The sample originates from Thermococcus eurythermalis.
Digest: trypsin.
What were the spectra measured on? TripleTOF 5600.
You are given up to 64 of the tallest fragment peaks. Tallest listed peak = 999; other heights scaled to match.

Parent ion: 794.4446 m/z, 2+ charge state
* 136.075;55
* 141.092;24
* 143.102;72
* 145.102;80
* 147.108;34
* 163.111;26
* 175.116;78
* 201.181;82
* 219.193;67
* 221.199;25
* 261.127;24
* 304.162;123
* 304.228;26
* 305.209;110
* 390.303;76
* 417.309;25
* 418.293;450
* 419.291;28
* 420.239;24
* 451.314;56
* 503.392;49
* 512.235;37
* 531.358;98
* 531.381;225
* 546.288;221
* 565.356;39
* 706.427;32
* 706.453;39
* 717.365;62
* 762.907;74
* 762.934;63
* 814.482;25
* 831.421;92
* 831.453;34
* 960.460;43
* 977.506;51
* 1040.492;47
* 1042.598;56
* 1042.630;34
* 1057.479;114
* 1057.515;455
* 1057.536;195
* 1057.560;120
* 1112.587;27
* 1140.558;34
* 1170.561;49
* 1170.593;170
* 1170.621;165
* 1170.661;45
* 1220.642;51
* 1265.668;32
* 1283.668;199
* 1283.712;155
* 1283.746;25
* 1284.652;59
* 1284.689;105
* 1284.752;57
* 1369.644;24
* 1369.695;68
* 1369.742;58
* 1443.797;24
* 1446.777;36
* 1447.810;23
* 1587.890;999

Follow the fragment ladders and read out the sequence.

The uncharged mass of the precursor at m/z 794.4446 (2+) is 1586.875 Da.

y ions, from the C-terminus, starting at water plus a proton (19.018):
y1 175.116: +156.098 = R
y2 304.162: +129.046 = E
y4 546.288: +242.126 = a gap (could be E + L/I, in either order)
y? 831.421: +285.133 = a gap (could be E + R, or V + W, in either order)
y? 960.460: +129.039 = E
y? 1057.515: +97.055 = P
y? 1170.593: +113.078 = L/I
From the last y ion up to MH+: 417.29 = L/I with the terminal +304.21

The b series goes from the N-terminus, and its starting value is a proton (1.007):
b1 418.293: +417.286 = L/I with the terminal +304.21
b2 531.381: +113.088 = L/I
b? 814.482: +283.101 = an unassigned stretch
b? 1042.598: +228.116 = a gap (could be D + L/I, or E + V, in either order)

Across the two ladders, b 814.482 to the complement of y 831.421: 57.01 = G

That gives [+304.2054]-LLPEG<228.116><242.126>ER; these steps do not settle the rest. I and L are not distinguished.

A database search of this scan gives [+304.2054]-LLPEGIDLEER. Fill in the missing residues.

- ID: calculated 228.111, observed 228.116
- LE: calculated 242.127, observed 242.126
Whole peptide: calculated 1586.882 Da, measured 1586.875.

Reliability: 99%
Fragment assignments: 175.116 is y1; 304.162 is y2; 390.303 is a1; 418.293 is b1; 503.392 is a2; 512.235 is internal PEGID; 531.381 is b2; 546.288 is y4; 814.482 is b5; 831.421 is y7; 960.460 is y8; 1040.492 is y9-NH3; 1042.598 is b7; 1057.515 is y9; 1170.593 is y10; 1284.752 is b9; 1587.890 is prec